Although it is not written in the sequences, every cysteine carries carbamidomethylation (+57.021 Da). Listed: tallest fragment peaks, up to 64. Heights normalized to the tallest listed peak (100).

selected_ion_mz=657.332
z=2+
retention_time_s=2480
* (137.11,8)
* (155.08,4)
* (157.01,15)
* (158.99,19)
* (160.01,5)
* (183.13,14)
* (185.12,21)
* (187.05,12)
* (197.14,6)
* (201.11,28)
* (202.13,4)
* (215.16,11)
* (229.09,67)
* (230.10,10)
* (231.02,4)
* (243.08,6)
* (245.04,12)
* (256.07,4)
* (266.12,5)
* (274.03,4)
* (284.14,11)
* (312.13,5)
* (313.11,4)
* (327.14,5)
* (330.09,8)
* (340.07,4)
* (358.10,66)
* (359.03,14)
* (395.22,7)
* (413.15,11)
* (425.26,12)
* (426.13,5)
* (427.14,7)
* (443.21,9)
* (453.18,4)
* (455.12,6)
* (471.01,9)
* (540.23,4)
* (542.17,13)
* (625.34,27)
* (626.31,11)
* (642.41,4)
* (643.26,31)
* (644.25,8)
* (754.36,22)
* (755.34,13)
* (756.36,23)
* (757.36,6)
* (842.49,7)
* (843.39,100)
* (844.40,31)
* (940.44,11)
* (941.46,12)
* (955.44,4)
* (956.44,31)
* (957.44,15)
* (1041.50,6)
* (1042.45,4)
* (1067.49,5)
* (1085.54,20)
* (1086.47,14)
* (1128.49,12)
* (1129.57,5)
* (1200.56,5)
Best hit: LDEISLTEEEK[Label:13C(6)15N(2)] (99%)
Theoretical neutral mass: 1312.6489 Da; Matched intensity: 70%; Bond coverage: 10 of 10; Species: Saccharomyces cerevisiae; Measured neutral mass: 1312.649 Da; Order not fixed by the main ion series: none
Fragment ions: 137.11 is y1-H2O | 155.08 is y1 | 201.11 is a2 | 229.09 is b2 | 266.12 is y2-H2O | 284.14 is y2 | 330.09 is a3 | 340.07 is b3-H2O | 358.10 is b3 | 359.03 is b3 13C | 395.22 is y3-H2O | 413.15 is y3 | 443.21 is a4 | 453.18 is b4-H2O | 540.23 is b5-H2O | 542.17 is y4 | 625.34 is y5-H2O | 626.31 is y5-H2O 13C | 643.26 is y5 | 644.25 is y5 13C | 754.36 is b7-H2O | 755.34 is b7-H2O 13C | 756.36 is y6 | 757.36 is y6 13C | 843.39 is y7 | 844.40 is y7 13C | 956.44 is y8 | 957.44 is y8 13C | 1067.49 is y9-H2O | 1085.54 is y9 | 1086.47 is y9 13C | 1200.56 is y10

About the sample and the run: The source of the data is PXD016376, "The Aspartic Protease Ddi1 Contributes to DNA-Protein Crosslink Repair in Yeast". Source species: Saccharomyces cerevisiae. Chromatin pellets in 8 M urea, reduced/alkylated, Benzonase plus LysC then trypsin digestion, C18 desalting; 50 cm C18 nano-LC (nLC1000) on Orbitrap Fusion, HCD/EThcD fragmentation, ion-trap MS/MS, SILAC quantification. The sample: material: chromatin fraction. The protease used was trypsin. The peptide ions were fragmented by HCD; the mass spectrometer was Orbitrap Fusion. The fragment scans are low resolution (about ±0.5 m/z).